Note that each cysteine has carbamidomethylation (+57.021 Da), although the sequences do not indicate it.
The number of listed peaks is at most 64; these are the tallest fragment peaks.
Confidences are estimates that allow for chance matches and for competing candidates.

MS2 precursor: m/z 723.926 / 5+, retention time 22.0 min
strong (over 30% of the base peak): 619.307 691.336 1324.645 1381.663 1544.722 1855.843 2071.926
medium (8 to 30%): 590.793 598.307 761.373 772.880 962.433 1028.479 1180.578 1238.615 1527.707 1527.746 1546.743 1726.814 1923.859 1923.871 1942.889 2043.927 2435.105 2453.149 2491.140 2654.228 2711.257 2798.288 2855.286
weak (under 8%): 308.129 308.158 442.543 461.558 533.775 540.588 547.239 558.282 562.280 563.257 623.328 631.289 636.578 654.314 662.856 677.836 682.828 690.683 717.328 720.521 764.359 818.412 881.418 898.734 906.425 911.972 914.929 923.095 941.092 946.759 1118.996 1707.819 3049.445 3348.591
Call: RPEQSYGSGYGGRTETESEYGSGGGGRTEVEYGR
Certainty: 90%
Chemical formula: C149H223N47O59
Backbone bonds with an ion: 17 of 33
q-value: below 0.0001
Protein match: Uncharacterized protein At5g39570 (At5g39570, Q9FKA5)
Position in protein: 139-172
Observed mass: 3614.594 Da
Interpreted peaks:
308.129: internal SYG
533.775: y9++
562.280: y10++
563.257: b10++
590.793: y11++
598.307: b5
619.307: y12++
623.328: y5
654.314: y13-NH3++
682.828: y14-NH3++
691.336: y14++
720.521: p-NH3^5
761.373: b6
764.359: y15-NH3++
772.880: y15++
962.433: b9
1180.578: y11
1324.645: y13
1381.663: y14
1527.707: y15-NH3
1544.722: y15
1726.814: b16
1855.843: b17
1942.889: b18
2043.927: a19
2071.926: b19
2491.140: y24
2654.228: y25
2711.257: y26
2798.288: y27
2855.286: y28

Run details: Biological source: Arabidopsis thaliana. Sample details: material: seedlings; time: 10 days; extract: anti-GFP immunoprecipitation. Enzymatic digestion was performed using trypsin. How were the spectra acquired? On timsTOF Pro, using CID.